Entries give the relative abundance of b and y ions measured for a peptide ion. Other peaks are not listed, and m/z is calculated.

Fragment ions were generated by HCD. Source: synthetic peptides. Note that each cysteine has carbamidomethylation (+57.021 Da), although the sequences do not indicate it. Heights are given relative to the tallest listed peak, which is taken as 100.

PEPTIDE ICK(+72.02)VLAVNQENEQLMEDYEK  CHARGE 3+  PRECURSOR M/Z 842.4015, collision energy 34
147.113 48 y1
276.155 22 y2
439.219 48 y3
554.246 48 y4
683.288 51 y5
814.329 100 y6
927.413 80 y7
1055.471 33 y8
1184.514 17 y9
1298.557 47 y10
1427.599 27 y11

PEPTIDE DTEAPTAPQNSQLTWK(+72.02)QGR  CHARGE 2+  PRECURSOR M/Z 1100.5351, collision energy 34
175.119 9 y1
217.082 9 b2
232.140 11 y2
346.124 14 b3
360.199 14 y3
417.162 10 b4
514.214 4 b5
560.315 13 y4
615.262 5 b6
686.299 5 b7
746.394 23 y5
757.889 14 y12 2+
847.442 27 y6
892.458 8 y15 2+
960.526 15 y7
1088.585 5 y8
1175.617 20 y9
1289.660 20 y10
1514.771 100 y12
1783.909 15 y15

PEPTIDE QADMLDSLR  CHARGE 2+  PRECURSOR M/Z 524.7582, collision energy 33
175.119 100 y1
200.103 12 b2
288.203 57 y2
375.235 59 y3
490.262 100 y4
603.346 86 y5
734.387 60 y6
849.413 61 y7
920.451 20 y8

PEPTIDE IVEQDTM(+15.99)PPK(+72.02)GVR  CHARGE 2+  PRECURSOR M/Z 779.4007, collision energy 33
175.119 22 y1
213.160 27 b2
331.209 9 y3
342.202 5 b3
363.219 7 y6 2+
487.260 3 y8 2+
531.325 4 y4
628.378 10 y5
725.430 100 y6
872.466 7 y7
973.514 9 y8
1088.541 10 y9

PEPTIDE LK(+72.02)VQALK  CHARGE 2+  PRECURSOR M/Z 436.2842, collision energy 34
147.113 100 y1
230.150 3 y4 2+
260.197 30 y2
271.171 3 b4 2+
314.207 65 b2
331.234 52 y3
379.742 7 y6 2+
413.276 21 b3
459.293 38 y4
558.361 97 y5
612.372 20 b5
758.477 80 y6

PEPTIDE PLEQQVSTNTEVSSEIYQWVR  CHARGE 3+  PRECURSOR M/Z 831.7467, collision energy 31
175.119 50 y1
211.144 14 b2
274.187 27 y2
340.187 26 b3
376.198 2 y5 2+
460.267 27 y3
468.245 13 b4
540.777 38 y8 2+
588.325 27 y4
596.304 32 b5
695.372 64 b6
698.349 7 y11 2+
751.389 86 y5
782.404 17 b7
864.473 46 y6
883.452 13 b8
993.515 37 y7
997.495 9 b9
1077.527 4 y18 2+
1080.547 58 y8
1098.543 5 b10
1167.579 100 y9
1227.585 11 b11
1266.648 29 y10
1326.654 5 b12
1395.690 7 y11
1496.738 2 y12
1610.781 4 y13

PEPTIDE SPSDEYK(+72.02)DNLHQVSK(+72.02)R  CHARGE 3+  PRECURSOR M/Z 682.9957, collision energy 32
175.119 50 y1
185.092 84 b2
272.124 10 b3
375.235 9 y2
387.151 22 b4
413.730 22 y6 2+
462.267 33 y3
516.194 11 b5
527.294 15 y8 2+
561.336 36 y4
584.807 30 y9 2+
679.257 2 b6
679.797 4 b11 2+
684.865 36 y10 2+
689.394 54 y5
766.397 69 y11 2+
793.360 2 b13 2+
826.453 47 y6
830.918 38 y12 2+
888.432 49 y13 2+
931.948 100 y14 2+
936.934 8 b15 2+
939.537 6 y7
980.474 7 y15 2+
994.400 2 b8
1053.580 13 y8
1108.443 3 b9
1168.607 16 y9
1368.723 5 y10
1531.786 1 y11

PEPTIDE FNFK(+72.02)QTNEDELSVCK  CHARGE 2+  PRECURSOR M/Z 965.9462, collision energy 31
147.113 7 y1
262.119 100 b2
406.212 2 y3
409.187 36 b3
541.251 1 b8 2+
609.303 13 b4
663.286 1 b10 2+
737.362 4 b5
892.893 2 b14 2+
952.452 2 b7
979.440 3 y8
1093.483 2 y9
1196.522 4 b9
1438.649 3 b11

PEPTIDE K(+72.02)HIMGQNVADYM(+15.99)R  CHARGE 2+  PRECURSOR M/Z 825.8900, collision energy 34
175.119 8 y1
322.154 1 y2
338.182 100 b2
451.266 41 b3
485.218 11 y3
582.307 5 b4
600.245 2 y4
639.328 2 b5
671.282 3 y5
725.832 5 y12 2+
767.387 2 b6
770.350 1 y6
881.430 2 b7
884.393 2 y7
980.498 4 b8
1012.452 2 y8
1051.535 1 b9
1069.473 13 y9
1166.562 4 b10
1200.514 20 y10
1313.598 15 y11
1329.626 1 b11
1450.657 1 y12

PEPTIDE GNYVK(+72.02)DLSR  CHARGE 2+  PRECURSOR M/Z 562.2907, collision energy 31
172.072 43 b2
175.119 31 y1
262.151 18 y2
335.135 29 b3
345.693 5 y5 2+
375.235 15 y3
395.227 7 y6 2+
434.203 4 b4
475.235 2 b8 2+
476.759 4 y7 2+
490.262 38 y4
690.378 100 y5
789.446 49 y6
862.430 1 b7
952.510 17 y7